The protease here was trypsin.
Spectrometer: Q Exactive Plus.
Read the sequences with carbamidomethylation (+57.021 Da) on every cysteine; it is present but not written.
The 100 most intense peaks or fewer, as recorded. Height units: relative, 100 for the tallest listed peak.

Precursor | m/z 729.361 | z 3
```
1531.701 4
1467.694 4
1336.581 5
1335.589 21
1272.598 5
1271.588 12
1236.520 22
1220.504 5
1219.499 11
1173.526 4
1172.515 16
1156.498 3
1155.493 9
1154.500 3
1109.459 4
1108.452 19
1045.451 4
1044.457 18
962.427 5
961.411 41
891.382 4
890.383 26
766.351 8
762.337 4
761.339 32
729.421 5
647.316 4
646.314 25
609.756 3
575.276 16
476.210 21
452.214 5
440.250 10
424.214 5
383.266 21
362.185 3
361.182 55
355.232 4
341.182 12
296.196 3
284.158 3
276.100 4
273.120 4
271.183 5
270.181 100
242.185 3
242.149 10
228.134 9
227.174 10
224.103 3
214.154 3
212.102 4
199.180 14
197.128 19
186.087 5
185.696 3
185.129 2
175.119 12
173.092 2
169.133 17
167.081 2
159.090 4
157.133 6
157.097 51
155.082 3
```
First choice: [+43.0058]-IILQGSPVVQM[+15.9949]AEDAVDGER - 0.85
Modified residues: carbamylation on the N-terminus and oxidation on M11 | Chemical formula: C91H152N26O34S | Monoisotopic mass: 2185.0685 Da | Matched intensity: 89% | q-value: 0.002 | Precursor neutral mass: 2185.061 Da
Interpreted peaks:
| m/z | ion |
|---|---|
| 175.119 | y1 |
| 361.182 | y3 |
| 476.210 | y4 |
| 575.276 | y5 |
| 646.314 | y6 |
| 761.339 | y7 |
| 890.383 | y8 |
| 961.411 | y9 |
| 1108.452 | y10 |
| 1236.520 | y11 |
| 1335.589 | y12 |
| 1531.701 | y14 |
| 766.351 | y14++ |
| 157.097 | b1 |
| 270.181 | b2 |
| 383.266 | b3 |
| 1044.457 | y10-CH4SO |
| 1172.515 | y11-CH4SO |
| 1219.499 | y11-NH3 |
| 609.756 | y11-H2O++ |
| 1271.588 | y12-CH4SO |
| 242.185 | a2 |
| 169.133 | internal-PV-CO |
| 186.087 | internal-QG |
| 197.128 | internal-PV |
| 199.180 | internal-IL-CO |
| 214.154 | internal-LQ-CO |
| 227.174 | internal-IL |
| 228.134 | internal-VQ |
| 242.149 | internal-LQ |
| 273.120 | internal-QGS |
| 276.100 | internal-QM[+15.9949] |
| 284.158 | internal-SPV |
| 296.196 | internal-PVV |
| 341.182 | internal-GSPV |
| 355.232 | internal-ILQ |
| 271.183 | b2 isotope |
| 362.185 | y3 isotope |
| 647.316 | y6 isotope |
| 762.337 | y7 isotope |
| 891.382 | y8 isotope |
| 1109.459 | y10 isotope |
| 1173.526 | y11-CH4SO isotope |
| 1220.504 | y11-NH3 isotope |
| 1272.598 | y12-CH4SO isotope |
| 1336.581 | y12 isotope |